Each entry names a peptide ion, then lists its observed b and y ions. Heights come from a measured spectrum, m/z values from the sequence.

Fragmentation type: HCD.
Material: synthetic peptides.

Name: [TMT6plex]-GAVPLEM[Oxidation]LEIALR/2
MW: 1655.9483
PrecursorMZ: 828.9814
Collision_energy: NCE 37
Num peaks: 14
175.1190 30 y1
287.1917 13 b1
288.2030 4 y2
358.2288 74 b2
359.2401 11 y3
457.2972 100 b3
472.3242 21 y4
601.3668 2 y5
667.4340 11 b5
714.4509 6 y6
796.4766 30 b6
943.5120 4 b7
1185.6387 4 b9
1200.6656 6 y10

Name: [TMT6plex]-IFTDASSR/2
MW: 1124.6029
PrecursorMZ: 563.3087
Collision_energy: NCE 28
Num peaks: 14
175.1190 19 y1
262.1510 2 y2
343.2543 26 b1
349.1830 2 y3
420.2201 100 y4
490.3227 6 b2
535.2471 2 y5
591.3704 3 b3
636.2947 3 y6
706.3973 49 b4
777.4344 6 b5
783.3632 13 y7
864.4664 5 b6
951.4985 4 b7

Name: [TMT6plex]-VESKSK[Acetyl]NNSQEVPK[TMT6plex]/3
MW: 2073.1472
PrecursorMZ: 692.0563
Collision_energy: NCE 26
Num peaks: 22
237.1679 7 y2^2
376.2757 4 y1
473.3285 100 y2
522.7980 3 b7^2
572.3969 18 y3
579.8195 6 b8^2
623.3354 8 b9^2
657.8644 1 y9^2
673.4082 5 b4
687.3647 9 b10^2
701.4395 18 y4
751.8860 23 b11^2
760.4402 1 b5
801.4202 15 b12^2
829.4981 8 y5
916.5301 5 y6
930.5458 6 b6
1030.5730 1 y7
1044.5887 3 b7
1144.6160 1 y8
1158.6316 2 b8
1245.6637 1 b9

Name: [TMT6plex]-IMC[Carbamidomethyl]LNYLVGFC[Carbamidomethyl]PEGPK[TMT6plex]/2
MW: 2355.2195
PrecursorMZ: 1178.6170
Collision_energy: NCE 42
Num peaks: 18
343.2543 100 b1
376.2757 39 y1
473.3285 68 y2
474.2948 60 b2
530.3500 95 y3
634.3254 81 b3
659.3926 9 y4
747.4095 34 b4
756.4453 66 y5
861.4524 92 b5
916.4760 13 y6
1024.5157 49 b6
1063.5444 2 y7
1120.5658 16 y8
1137.5997 23 b7
1219.6343 3 y9
1236.6682 7 b8
1293.6897 6 b9

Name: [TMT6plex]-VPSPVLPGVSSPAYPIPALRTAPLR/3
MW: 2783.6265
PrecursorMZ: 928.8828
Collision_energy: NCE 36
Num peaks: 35
175.1190 10 y1
329.2386 51 b1
385.2558 2 y3
426.2914 1 b2
456.2929 2 y4
497.8115 3 y9^2
513.3234 6 b3
557.3406 2 y5
602.8799 4 y11^2
684.4115 3 y12^2
709.4446 12 b5
768.4565 9 y14^2
811.9725 3 y15^2
822.5287 22 b6
855.4885 5 y16^2
933.5334 3 y18^2
976.6029 2 b8
982.0598 44 y19^2
994.6156 3 y9
1038.6018 9 y20^2
1075.6713 3 b9
1088.1361 1 y21^2
1136.6625 14 y22^2
1162.7034 3 b10
1180.1785 4 y23^2
1200.6963 1 b22^2
1204.7524 7 y11
1228.7048 100 y24^2
1249.7354 4 b11
1305.7646 3 b24^2
1367.8158 1 y12
1535.9056 3 y14
1580.8885 1 b14
1709.9697 1 y16
1963.1123 2 y19

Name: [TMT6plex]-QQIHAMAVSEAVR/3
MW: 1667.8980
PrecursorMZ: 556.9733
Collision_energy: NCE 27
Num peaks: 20
175.1190 15 y1
345.2245 6 y3
368.7188 100 b4^2
404.2374 85 b5^2
469.7576 40 b6^2
474.2671 5 y4
486.2874 16 b2
505.2762 55 b7^2
535.7742 20 y10^2
554.8104 20 b8^2
561.2991 36 y5
598.3264 5 b9^2
599.3714 38 b3
660.3675 28 y6
662.8477 7 b10^2
698.3662 14 b11^2
731.4046 35 y7
736.4304 4 b4
862.4451 42 y8
933.4822 45 y9

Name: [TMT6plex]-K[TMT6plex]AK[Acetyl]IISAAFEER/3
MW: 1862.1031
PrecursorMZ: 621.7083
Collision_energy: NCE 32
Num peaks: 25
175.1190 48 y1
294.2177 12 b1^2
304.1616 93 y2
329.7362 12 b2^2
414.7890 92 b3^2
471.3311 100 b4^2
527.8730 68 b5^2
571.3891 47 b6^2
580.2725 6 y4
587.4281 5 b1
606.9077 51 b7^2
642.4262 95 b8^2
651.3097 15 y5
658.4652 3 b2
715.9604 30 b9^2
722.3468 14 y6
780.4817 79 b10^2
809.3788 47 y7
828.5707 4 b3
845.0030 19 b11^2
922.4629 34 y8
941.6548 4 b4
1035.5470 16 y9
1205.6525 5 y10
1276.6896 4 y11

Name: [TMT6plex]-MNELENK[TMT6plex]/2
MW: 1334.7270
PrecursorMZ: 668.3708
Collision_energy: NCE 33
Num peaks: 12
361.2107 84 b1
376.2757 64 y1
475.2536 38 b2
490.3187 100 y2
604.2962 87 b3
619.3613 75 y3
717.3802 46 b4
732.4453 73 y4
846.4229 82 b5
861.4879 33 y5
960.4658 29 b6
975.5308 68 y6

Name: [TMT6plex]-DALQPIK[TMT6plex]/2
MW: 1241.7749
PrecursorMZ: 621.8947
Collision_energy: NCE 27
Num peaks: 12
345.1971 37 b1
376.2757 37 y1
416.2343 19 b2
489.3598 4 y2
529.3184 39 b3
586.4125 100 y3
657.3769 91 b4
714.4711 19 y4
754.4297 2 b5
827.5552 13 y5
867.5137 11 b6
898.5923 17 y6

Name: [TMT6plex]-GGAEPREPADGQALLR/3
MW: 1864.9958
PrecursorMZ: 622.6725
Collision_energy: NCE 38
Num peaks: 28
175.1190 26 y1
287.1917 2 b1
288.2030 2 y2
344.2131 3 b2
399.2270 13 b6^2
401.2871 2 y3
415.2502 16 b3
463.7483 7 b7^2
470.7642 4 y9^2
472.3242 3 y4
544.2928 75 b4
547.7932 2 b9^2
600.3828 1 y5
605.3067 40 b10^2
613.3360 1 y11^2
633.8174 5 b11^2
641.3456 1 b5
657.4042 41 y6
661.8624 100 y12^2
697.8467 17 b12^2
733.3653 20 b13^2
772.4312 6 y7
789.9073 11 b14^2
790.4130 7 y15^2
843.4683 4 y8
846.4493 4 b15^2
940.5211 19 y9
1069.5636 5 y10

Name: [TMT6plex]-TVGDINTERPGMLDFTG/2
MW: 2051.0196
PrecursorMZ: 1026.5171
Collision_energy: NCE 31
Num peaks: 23
177.0870 2 y2
331.2179 27 b1
430.2863 16 b2
487.3078 6 b3
602.3347 47 b4
608.3302 14 b9^2
715.4188 7 b5
807.4296 6 b13^2
829.4617 6 b6
837.3811 11 y8
864.9431 100 b14^2
930.5094 2 b7
938.4772 11 b15^2
989.0011 13 b16^2
993.4822 10 y9
1059.5520 10 b8
1122.5248 3 y10
1215.6531 5 b9
1223.5725 4 y11
1337.6155 7 y12
1450.6995 21 y13
1622.7479 7 y15
1721.8163 5 y16

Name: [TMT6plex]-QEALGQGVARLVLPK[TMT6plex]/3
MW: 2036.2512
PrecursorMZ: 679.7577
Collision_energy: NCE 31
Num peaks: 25
358.2288 30 b1
376.2757 52 y1
473.3285 100 y2
487.2714 33 b2
513.3553 9 y7^2
558.3085 16 b3
586.4125 34 y3
620.3540 47 b10^2
655.4295 7 y10^2
671.3926 19 b4
676.8960 13 b11^2
683.9402 24 y11^2
685.4810 21 y4
726.4302 25 b12^2
728.4140 8 b5
740.4822 19 y12^2
776.0008 72 y13^2
782.9722 48 b13^2
798.5651 19 y5
831.4987 27 b14^2
840.5221 69 y14^2
856.4726 14 b6
913.4941 22 b7
1012.5625 8 b8
1564.9373 10 b13